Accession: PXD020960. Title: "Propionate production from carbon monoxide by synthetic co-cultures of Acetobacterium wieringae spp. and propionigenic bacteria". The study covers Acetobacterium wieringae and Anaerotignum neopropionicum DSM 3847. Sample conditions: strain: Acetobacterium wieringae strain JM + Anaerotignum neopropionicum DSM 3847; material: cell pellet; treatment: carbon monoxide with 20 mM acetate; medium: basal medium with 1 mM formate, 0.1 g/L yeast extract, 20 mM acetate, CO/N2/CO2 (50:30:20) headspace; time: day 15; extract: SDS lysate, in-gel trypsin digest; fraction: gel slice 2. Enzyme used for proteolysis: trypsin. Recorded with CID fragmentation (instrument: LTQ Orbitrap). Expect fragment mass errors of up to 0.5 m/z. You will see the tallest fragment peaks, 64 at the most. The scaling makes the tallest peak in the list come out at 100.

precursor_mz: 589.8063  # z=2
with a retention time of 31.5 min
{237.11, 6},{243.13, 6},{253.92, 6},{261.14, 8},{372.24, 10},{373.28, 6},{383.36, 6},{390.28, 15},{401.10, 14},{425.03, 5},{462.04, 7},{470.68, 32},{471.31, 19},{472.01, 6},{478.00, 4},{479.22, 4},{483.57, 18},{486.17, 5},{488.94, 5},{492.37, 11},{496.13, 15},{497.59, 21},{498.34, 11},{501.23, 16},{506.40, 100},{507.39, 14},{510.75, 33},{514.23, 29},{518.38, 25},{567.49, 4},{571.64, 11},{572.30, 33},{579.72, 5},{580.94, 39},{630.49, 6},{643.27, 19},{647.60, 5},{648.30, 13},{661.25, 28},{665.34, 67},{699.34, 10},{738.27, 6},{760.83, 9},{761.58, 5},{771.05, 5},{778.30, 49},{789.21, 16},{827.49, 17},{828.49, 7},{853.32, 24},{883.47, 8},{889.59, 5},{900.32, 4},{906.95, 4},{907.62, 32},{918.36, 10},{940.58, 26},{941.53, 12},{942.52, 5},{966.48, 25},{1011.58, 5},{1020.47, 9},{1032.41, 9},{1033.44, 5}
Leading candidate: ASLELFQENK
Estimated probability: 99%
PTMs: none
Elemental formula: C52H83N13O18
Error: +0.1 ppm
Intensity explained: 47%
Bonds covered: 8 of 9
Observed mass: 1177.598 Da
Stretches of unproven order: A1-S2
Interpreted peaks: 261.14 = y(2), 390.28 = y(3), 518.38 = y(4), 665.34 = y(5), 778.30 = y(6), 907.62 = y(7), 1020.47 = y(8), 510.75 = y(8)++, 401.10 = b(4), 514.23 = b(5), 661.25 = b(6), 789.21 = b(7), 918.36 = b(8), 1032.41 = b(9), 243.13 = y(2)-H2O, 501.23 = y(4)-NH3, 648.30 = y(5)-NH3, 496.13 = b(5)-H2O, 643.27 = b(6)-H2O, 900.32 = b(8)-H2O, 486.17 = a(5), 580.94 = prec-H2O++, 1033.44 = b(9) iso1